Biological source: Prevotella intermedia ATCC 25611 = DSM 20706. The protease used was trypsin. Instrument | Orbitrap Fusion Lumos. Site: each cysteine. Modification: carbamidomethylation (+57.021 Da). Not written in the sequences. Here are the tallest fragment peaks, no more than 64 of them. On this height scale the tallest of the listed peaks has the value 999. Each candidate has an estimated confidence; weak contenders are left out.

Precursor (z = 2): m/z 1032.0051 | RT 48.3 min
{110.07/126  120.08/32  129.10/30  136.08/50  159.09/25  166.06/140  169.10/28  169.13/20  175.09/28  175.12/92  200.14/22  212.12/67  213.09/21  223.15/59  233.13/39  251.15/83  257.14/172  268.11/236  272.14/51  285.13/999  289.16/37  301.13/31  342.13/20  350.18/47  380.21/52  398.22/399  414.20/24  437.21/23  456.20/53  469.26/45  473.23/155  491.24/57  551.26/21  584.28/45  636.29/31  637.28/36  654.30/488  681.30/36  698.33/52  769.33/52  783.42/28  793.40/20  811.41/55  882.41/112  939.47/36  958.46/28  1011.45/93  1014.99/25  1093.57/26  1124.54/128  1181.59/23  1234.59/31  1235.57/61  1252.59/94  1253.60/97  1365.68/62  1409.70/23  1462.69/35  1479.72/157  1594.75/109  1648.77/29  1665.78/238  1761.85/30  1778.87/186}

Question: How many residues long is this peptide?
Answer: Peptide length = 16 residues.

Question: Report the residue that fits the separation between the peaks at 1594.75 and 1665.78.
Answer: Gap: 71.03 | Match: alanine (A) | Residue mass: 71.04

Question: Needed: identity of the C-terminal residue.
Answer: Arginine, written R.

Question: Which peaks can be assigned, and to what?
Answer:
imm H: 110.07
imm F: 120.08
imm Y: 136.08
imm W: 159.09
y1: 175.12
internal HL-CO: 223.15
internal HL: 251.15
a2: 257.14
y2-NH3: 272.14
b2: 285.13
y2: 289.16
b3-H2O: 380.21
b3: 398.22
internal LADN: 414.20
internal HLAD: 437.21
b4: 469.26
y3-H2O: 473.23
y3: 491.24
b5: 584.28
y4-H2O: 636.29
y4-NH3: 637.28
y4: 654.30
b6-NH3: 681.30
b6: 698.33
y5: 769.33
a7: 783.42
b7-H2O: 793.40
b7: 811.41
y6: 882.41
b8: 939.47
y15²⁺: 958.46
y7: 1011.45
y8: 1124.54
b10: 1181.59
y9-H2O: 1234.59
y9-NH3: 1235.57
y9: 1252.59
y9 iso1: 1253.60
y10: 1365.68
b12: 1409.70
y11-NH3: 1462.69
y11: 1479.72
y12: 1594.75
y13-NH3: 1648.77
y13: 1665.78
y14-NH3: 1761.85
y14: 1778.87

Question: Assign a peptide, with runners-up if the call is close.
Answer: FHLADNLQLELDYW[Oxidation]NR
Estimated confidence: very likely, 90%

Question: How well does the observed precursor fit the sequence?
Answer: The calculated value is m/z 1032.0027, and the resulting error is +2.3 ppm.